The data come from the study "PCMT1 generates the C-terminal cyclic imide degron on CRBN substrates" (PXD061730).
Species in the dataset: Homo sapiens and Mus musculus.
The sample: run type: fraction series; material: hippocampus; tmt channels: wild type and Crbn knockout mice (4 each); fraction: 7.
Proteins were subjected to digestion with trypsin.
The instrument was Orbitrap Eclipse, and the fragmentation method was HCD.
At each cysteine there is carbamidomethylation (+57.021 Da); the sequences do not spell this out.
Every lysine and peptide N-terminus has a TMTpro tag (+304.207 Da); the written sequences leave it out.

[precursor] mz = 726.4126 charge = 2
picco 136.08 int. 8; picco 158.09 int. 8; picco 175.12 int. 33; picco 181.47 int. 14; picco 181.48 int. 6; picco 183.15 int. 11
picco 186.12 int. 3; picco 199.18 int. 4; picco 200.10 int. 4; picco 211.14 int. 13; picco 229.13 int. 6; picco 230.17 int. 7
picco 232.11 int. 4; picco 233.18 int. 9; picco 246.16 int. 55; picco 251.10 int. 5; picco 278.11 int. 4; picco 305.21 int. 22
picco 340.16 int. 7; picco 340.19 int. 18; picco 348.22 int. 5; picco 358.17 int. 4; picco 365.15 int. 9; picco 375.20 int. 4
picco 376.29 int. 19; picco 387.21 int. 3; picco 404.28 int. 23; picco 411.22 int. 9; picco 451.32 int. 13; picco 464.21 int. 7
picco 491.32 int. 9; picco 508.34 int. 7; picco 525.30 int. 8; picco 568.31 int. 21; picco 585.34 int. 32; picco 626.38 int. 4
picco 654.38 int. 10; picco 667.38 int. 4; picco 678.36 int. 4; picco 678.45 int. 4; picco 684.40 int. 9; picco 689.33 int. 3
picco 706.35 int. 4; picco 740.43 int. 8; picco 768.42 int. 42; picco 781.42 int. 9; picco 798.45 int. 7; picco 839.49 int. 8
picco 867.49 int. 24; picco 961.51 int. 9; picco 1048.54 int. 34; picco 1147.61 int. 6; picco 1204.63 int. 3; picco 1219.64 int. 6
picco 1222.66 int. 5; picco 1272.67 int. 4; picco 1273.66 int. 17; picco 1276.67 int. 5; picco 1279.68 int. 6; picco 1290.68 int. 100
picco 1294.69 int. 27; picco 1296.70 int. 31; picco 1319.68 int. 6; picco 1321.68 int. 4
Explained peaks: Imm-Y 136.08; y1-NH3 158.09; y1 175.12; int(PL-CO) 183.15; int(PL) 211.14; y2-NH3 229.13; y2 246.16; int(SY) 251.10; int(YN) 278.11; tag ion 305.21; int(PLE) 340.19; y3-NH3 358.17; int(SYN) 365.15; y3 375.20; a1 376.29; b1 404.28; int(PLEA) 411.22; int(SYNV) 464.21; b2 491.32; y5-NH3 568.31; y5 585.34; a3 626.38; b3 654.38; y6-NH3 667.38; y6 684.40; a4 740.43; b4 768.42; y7-NH3 781.42; y7 798.45; a5 839.49; b5 867.49; y8 961.51; y9 1048.54
Potential peptides:
- VSYNVPLEAR - 0.99
Bonds covered: 8 of 9 | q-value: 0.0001 | Measured neutral mass: 1450.811 Da | Residues the ladder does not order: P6-L7